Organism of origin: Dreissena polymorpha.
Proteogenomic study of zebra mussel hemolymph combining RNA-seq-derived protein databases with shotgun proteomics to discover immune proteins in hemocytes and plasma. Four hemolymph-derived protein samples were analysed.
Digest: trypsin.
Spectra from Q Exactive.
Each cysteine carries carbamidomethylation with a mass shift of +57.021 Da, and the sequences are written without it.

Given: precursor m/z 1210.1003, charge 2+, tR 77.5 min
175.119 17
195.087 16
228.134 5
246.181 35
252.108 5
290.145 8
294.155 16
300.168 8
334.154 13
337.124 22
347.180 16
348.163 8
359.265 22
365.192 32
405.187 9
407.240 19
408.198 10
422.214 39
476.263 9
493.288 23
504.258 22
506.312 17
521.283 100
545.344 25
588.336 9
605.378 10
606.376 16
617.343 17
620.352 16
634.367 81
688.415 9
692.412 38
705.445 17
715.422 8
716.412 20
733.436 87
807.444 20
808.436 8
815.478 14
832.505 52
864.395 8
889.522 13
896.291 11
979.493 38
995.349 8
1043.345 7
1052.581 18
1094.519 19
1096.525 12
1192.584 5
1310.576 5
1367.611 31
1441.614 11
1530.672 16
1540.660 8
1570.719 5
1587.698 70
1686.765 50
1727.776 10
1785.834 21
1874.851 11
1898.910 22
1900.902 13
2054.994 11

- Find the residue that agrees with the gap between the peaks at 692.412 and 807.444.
  The difference is 115.032, which corresponds to aspartate (D), residue mass 115.027.

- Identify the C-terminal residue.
  The residue is lysine (K).

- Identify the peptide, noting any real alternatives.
  1. LNHGVLVVGYGTDDGDDFWIVK (very strong, 98%)

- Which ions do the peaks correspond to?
  246.181 y2 | 359.265 y3 | 545.344 y4 | 692.412 y5 | 807.444 y6 | 979.493 y8 | 1094.519 y9 | 1310.576 y11 | 1367.611 y12 | 1530.672 y13 | 1587.698 y14 | 1686.765 y15 | 1785.834 y16 | 1898.910 y17 | 2054.994 y19 | 1096.525 y20++ | 228.134 b2 | 365.192 b3 | 422.214 b4 | 521.283 b5 | 634.367 b6 | 733.436 b7 | 832.505 b8 | 889.522 b9 | 1052.581 b10 | 1727.776 b17 | 864.395 b17++ | 1874.851 b18 | 347.180 b3-H2O | 348.163 b3-NH3 | 405.187 b4-NH3 | 504.258 b5-NH3 | 617.343 b6-NH3 | 715.422 b7-H2O | 716.412 b7-NH3 | 815.478 b8-NH3 | 493.288 a5 | 705.445 a7 | 195.087 internal-HG | 252.108 internal-NH | 294.155 internal-HGV | 300.168 internal-WI | 334.154 internal-FW | 407.240 internal-HGVL | 408.198 internal-NHGV

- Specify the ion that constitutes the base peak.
  mz=521.283; ion=b5; description=the first 5 residues (LNHGV), charge 1+

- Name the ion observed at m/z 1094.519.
  m/z 1094.519 is labelled y9, which refers to the last 9 residues (DGDDFWIVK), charge 1+.